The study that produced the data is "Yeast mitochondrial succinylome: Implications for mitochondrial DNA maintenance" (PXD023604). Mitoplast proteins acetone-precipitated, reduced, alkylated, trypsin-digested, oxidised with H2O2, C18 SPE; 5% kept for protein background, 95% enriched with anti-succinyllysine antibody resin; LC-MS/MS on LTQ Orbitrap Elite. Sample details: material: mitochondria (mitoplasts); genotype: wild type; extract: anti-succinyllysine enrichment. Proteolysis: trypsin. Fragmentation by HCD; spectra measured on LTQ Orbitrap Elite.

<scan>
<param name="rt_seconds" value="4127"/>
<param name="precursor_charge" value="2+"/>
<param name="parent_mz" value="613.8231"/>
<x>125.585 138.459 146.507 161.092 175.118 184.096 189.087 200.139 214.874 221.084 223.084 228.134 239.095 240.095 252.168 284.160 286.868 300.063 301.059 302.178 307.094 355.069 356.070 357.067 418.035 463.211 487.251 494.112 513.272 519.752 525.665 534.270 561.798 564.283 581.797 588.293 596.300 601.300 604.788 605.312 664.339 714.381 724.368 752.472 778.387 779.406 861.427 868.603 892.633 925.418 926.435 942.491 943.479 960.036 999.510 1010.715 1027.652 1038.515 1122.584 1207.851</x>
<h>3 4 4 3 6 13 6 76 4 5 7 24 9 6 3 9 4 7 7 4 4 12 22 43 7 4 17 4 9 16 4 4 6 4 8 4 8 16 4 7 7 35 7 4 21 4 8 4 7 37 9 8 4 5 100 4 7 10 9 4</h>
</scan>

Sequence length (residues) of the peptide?
The peptide has 10 residues.

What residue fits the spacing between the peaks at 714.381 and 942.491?
gap=228.110; residue=lysine (K) with succinylation; residue mass=228.111

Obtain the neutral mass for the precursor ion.
The calculation (m/z − 1.00728) × 2 returns 1225.632 Da.

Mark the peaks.
| m/z | ion |
|---|---|
| 487.251 | y4 |
| 601.300 | y5 +N |
| 714.381 | y6 +I |
| 942.491 | y7 +K(+100.02) |
| 999.510 | y8 +G |
| 228.134 | b2 +NI |
| 513.272 | b4 +GK(+100.02) |
| 200.139 | a2 |
| 605.312 | prec-NH3 2+ |

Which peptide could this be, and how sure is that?
NIGK(+100.02)INPNEK, 0.99

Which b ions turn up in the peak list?
b2 and b4.

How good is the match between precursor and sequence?
The theoretical m/z is 613.8224, which gives an error of +1.1 ppm.

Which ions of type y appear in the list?
y4, y5, y6, y7 and y8.